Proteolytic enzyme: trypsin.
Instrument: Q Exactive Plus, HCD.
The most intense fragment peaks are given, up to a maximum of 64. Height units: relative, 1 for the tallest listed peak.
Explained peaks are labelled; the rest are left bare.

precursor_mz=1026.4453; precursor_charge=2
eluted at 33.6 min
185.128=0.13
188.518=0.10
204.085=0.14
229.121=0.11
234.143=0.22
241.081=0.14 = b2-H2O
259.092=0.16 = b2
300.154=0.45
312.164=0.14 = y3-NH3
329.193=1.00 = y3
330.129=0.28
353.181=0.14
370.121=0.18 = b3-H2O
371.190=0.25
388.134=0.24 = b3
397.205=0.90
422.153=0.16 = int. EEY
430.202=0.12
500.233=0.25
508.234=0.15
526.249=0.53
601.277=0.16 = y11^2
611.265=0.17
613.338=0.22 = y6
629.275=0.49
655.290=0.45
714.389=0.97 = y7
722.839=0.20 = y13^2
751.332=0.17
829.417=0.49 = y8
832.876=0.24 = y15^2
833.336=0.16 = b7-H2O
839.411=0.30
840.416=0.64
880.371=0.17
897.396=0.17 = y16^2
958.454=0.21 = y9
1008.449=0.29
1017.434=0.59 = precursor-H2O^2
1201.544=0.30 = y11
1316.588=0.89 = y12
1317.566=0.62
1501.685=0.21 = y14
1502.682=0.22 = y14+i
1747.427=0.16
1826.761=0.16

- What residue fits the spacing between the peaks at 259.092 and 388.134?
  For a gap of 129.042, the match is glutamate (E), with residue mass 129.043.

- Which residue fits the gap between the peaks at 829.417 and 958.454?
  The peaks are 129.037 apart, matching glutamate (E) with residue mass 129.043.

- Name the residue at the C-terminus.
  R (arginine).

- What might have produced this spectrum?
  EEEYGKDNEEDTGLNPGR, probability 0.99

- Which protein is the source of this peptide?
  Receptor-type tyrosine-protein phosphatase zeta (Ptprz1, B9EKR1), residues 430 to 447.

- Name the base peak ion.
  m/z 329.193 represents y3, namely the last 3 residues (PGR), charge 1+.